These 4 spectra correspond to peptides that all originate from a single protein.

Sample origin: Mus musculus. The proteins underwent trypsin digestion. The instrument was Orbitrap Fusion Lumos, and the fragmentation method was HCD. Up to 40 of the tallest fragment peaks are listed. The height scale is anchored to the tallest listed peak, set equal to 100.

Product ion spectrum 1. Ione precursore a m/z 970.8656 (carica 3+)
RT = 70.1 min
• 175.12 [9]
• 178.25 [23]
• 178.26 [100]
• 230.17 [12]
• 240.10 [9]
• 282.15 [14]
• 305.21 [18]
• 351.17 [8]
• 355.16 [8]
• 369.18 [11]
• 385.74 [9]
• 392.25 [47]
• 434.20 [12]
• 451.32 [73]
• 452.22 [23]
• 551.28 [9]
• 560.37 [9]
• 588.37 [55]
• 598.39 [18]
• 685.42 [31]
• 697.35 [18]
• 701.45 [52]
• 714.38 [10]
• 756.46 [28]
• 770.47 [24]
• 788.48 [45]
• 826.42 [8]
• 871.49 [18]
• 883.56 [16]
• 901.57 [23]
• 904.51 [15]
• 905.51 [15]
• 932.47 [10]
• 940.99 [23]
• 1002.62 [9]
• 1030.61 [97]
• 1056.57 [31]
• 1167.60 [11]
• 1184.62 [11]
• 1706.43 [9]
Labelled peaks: y1 +K(+304.21) (451.32), y2 +F (598.39), y3 +S (685.42), y4 +A (756.46), y5 +D (871.49), y7 +GQ (1056.57), y8 +Q (1184.62), y15 2+ (940.99), b1 +(+304.21)-S (392.25), b3 +PV (588.37), b4 +I (701.45), b5 +S (788.48), b6 +I (901.57), b7 +E (1030.61), y8-NH3 (1167.60), y15-NH3 2+ (932.47), b5-H2O (770.47), b6-H2O (883.56), a3 (560.37), a7 (1002.62), internal PPS (282.15), internal PPSS (369.18), intact tag (305.21)
Possible peptides:
  (+304.21)-SPVISIEPPSSTVQQGQDASFK(+304.21) | 99%

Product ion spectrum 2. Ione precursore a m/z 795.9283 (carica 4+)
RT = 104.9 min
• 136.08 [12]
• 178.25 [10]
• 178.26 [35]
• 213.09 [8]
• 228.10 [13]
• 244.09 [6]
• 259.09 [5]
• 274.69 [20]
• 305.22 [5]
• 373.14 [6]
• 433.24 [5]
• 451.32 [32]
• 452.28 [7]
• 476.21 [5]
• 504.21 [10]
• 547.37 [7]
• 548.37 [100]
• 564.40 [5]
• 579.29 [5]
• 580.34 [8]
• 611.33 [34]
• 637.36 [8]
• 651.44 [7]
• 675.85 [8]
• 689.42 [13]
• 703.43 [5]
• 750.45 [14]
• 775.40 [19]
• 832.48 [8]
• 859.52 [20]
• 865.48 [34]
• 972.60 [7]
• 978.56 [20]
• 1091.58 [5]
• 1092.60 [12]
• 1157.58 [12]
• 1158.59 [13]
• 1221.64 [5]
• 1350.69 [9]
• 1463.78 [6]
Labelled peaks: y1 +K(+304.21) (451.32), y2 +P (548.37), y2 2+ (274.69), b1 +(+304.21)-F (452.28), b2 +Q (580.34), b3 +G (637.36), b4 +L (750.45), b5 +D (865.48), b6 +L (978.56), b7 +N (1092.60), b8 +E (1221.64), b9 +E (1350.69), b10 +L (1463.78), internal PD (213.09), internal NE (244.09), internal EE (259.09), internal NEE (373.14), internal PDYGA (504.21), imm(Y) (136.08), intact tag (305.22)
Possible peptides:
  (+304.21)-FQGLDLNEELYLGGYPDYGAIPK(+304.21) | 99%
Another precursor seems to contribute: (+304.21)-AEVVEC(+57.02)VSLVELTSLK(+304.21), charge 3, m/z 795.46; its peaks: y2 (564.40), y3 (651.44), b4 (703.43), b5 (832.48), b7 (1091.58)

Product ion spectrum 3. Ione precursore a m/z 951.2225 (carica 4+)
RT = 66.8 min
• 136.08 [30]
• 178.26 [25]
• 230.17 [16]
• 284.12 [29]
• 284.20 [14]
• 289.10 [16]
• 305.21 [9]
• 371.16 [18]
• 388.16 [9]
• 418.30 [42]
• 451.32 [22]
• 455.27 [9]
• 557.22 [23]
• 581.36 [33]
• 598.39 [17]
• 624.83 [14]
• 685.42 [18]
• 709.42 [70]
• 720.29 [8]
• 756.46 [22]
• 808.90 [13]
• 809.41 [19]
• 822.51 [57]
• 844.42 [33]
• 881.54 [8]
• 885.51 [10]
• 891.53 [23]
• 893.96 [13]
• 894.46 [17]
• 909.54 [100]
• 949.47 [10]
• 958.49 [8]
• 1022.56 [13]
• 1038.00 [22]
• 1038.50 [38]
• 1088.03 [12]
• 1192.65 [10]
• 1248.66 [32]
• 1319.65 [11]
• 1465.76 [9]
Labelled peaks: y1 +K(+304.21) (451.32), y2 +F (598.39), y3 +S (685.42), y4 +A (756.46), y5 +E (885.51), y6 +H (1022.56), y8 +PE (1248.66), y8 2+ (624.83), y12 2+ (808.90), y13 2+ +A (844.42), y14 2+ +V (893.96), y16 2+ +C(+57.02)Q (1038.00), b1 +(+304.21)-L (418.30), b2 +Y (581.36), b3 +Q (709.42), b4 +L (822.51), b5 +S (909.54), b8 +PAD (1192.65), b11 +SGE (1465.76), y15-NH3 2+ (949.47), b5-H2O (891.53), a5 (881.54), internal PAD (284.12), internal C(+57.02)Q (289.10), internal SPAD (371.16), internal VC(+57.02)Q (388.16), internal PADSGE (557.22), imm(Y) (136.08), intact tag (305.21), y12 2+ isotope (809.41), y14 2+ isotope (894.46), y16 2+ isotope (1038.50)
Possible peptides:
  (+304.21)-LYQLSPADSGEYVC(+57.02)QVAGSSHPEHEASFK(+304.21) | 99%

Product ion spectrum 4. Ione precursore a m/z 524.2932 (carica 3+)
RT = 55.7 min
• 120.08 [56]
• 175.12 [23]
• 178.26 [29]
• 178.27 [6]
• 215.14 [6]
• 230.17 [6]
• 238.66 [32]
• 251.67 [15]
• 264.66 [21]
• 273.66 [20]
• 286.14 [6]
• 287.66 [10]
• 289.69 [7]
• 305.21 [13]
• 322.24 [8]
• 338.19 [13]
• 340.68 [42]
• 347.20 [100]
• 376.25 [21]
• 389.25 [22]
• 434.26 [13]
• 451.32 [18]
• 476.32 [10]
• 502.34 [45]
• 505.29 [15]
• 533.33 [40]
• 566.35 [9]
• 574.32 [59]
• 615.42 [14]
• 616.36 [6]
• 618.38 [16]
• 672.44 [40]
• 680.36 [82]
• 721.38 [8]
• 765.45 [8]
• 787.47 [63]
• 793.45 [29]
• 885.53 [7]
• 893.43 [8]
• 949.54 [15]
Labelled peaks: y1 +R (175.12), y3 +TI (389.25), y4 +L (502.34), y4 2+ (251.67), y5 +I (615.42), y6 +G (672.44), b1 +(+304.21)-A (376.25), b3-CH4SO (574.32), b4-CH4SO (721.38), imm(F) (120.08), intact tag (305.21)
Possible peptides:
  (+304.21)-AM(+15.99)DFNGILTIR | 99%

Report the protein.
Basement membrane-specific heparan sulfate proteoglycan core protein (Hspg2, Q05793).